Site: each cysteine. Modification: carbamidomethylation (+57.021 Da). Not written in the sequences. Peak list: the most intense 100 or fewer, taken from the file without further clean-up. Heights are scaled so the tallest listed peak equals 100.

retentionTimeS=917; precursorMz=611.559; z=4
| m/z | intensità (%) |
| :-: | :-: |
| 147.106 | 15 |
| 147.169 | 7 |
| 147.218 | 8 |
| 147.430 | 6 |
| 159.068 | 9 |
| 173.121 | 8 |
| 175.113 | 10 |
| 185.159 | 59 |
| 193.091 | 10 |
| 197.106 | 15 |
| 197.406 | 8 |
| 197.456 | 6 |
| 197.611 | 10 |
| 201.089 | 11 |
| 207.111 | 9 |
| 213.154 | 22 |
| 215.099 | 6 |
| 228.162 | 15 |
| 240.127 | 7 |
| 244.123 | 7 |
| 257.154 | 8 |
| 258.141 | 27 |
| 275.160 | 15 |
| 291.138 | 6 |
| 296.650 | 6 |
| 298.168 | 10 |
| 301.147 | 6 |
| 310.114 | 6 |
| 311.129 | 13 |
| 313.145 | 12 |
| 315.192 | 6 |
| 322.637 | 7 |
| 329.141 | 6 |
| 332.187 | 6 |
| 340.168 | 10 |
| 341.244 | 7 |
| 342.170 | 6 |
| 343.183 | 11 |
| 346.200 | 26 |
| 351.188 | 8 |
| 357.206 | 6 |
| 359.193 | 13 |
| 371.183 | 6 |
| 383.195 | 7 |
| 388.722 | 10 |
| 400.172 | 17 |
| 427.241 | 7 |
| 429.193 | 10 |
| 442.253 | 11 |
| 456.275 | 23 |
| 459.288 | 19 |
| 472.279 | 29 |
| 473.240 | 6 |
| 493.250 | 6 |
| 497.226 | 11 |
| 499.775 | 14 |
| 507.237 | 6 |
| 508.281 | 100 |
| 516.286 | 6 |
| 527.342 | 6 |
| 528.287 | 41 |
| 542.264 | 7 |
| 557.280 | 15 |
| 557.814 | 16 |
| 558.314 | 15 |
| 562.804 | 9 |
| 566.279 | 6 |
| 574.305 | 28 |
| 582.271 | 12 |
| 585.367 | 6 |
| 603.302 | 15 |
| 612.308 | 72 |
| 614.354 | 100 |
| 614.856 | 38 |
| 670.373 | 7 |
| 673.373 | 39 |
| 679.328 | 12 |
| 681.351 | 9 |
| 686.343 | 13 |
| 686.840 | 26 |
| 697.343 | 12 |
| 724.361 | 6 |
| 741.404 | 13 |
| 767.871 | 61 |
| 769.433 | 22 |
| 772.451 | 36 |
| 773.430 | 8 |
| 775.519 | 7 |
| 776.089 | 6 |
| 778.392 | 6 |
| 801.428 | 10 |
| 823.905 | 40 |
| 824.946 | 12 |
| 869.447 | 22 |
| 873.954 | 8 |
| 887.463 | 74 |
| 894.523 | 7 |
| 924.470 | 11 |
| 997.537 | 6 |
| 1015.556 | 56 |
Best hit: SPGSAPVTVIYSNDKRPSDIPSR (prob. 0.99)
Chemical formula: C105H171N31O36
Calculated mass: 2442.2503 Da
Intensity explained: 16%
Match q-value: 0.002
Taxon: Gallus gallus
Precursor neutral mass: 2442.207 Da
Marked peaks: y13 2+ = 767.871, y9 2+ = 528.287, y4 = 472.279, b5 = 400.172, y12 2+ = 686.343, y3 = 359.193, b4-H2O = 311.129, b8 = 697.343, b8-H2O = 679.328, y16 2+ = 924.470, b6 = 497.226, y1 = 175.113, y15 2+ = 873.954, a4 = 301.147, b9-H2O = 778.392, y3-NH3 = 342.170, b4 = 329.141

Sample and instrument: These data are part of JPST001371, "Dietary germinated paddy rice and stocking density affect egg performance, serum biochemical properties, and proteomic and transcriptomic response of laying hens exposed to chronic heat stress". Sample organism: Gallus gallus. Recorded for this sample: strain: Hy-line Brown; material: serum; heat stress: chronic cyclic 27-35 °C; method: nanoLC-MS/MS Q-TOF positive mode. Protein cleavage by trypsin.